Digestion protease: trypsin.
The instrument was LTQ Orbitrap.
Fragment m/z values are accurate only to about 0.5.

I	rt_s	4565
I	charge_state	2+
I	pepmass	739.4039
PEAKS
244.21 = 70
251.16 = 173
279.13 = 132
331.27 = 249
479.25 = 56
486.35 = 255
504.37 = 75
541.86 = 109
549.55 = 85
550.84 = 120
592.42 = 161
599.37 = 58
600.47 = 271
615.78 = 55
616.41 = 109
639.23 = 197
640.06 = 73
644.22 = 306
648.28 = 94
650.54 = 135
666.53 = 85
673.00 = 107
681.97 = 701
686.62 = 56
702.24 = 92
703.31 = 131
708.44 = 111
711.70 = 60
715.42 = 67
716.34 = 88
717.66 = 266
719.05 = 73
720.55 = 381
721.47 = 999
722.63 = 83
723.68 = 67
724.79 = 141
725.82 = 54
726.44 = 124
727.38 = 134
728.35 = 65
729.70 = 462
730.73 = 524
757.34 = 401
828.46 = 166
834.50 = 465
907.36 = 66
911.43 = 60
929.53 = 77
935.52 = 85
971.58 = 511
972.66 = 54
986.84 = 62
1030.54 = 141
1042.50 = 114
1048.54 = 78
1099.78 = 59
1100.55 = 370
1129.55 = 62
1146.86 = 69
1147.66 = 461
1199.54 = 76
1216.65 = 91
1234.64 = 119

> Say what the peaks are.
m/z 251.16: a2
m/z 279.13: b2
m/z 479.25: a4
m/z 486.35: y9 2+
m/z 541.86: y10-H2O 2+
m/z 549.55: y5
m/z 550.84: y10 2+
m/z 600.47: y11 2+
m/z 644.22: b5
m/z 650.54: y6
m/z 673.00: y12-H2O 2+
m/z 681.97: y12 2+
m/z 721.47: y7
m/z 722.63: y7 isotope
m/z 730.73: parent-H2O 2+
m/z 757.34: b6
m/z 828.46: b7
m/z 834.50: y8
m/z 911.43: b8-H2O
m/z 929.53: b8
m/z 971.58: y9
m/z 972.66: y9 isotope
m/z 1042.50: b9
m/z 1100.55: y10

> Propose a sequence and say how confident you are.
DYVEHIATLVSPK[Label:13C(6)]
ID confidence: 0.99

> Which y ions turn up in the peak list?
y5, y6, y7, y8, y9, y10, y11 and y12.

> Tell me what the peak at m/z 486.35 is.
m/z 486.35, ion y9 2+, the last 9 residues (HIATLVSPK), charge 2+.

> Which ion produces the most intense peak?
At m/z 721.47 the ion is y7, which denotes the last 7 residues (ATLVSPK), charge 1+.

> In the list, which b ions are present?
b2, b5, b6, b7, b8 and b9.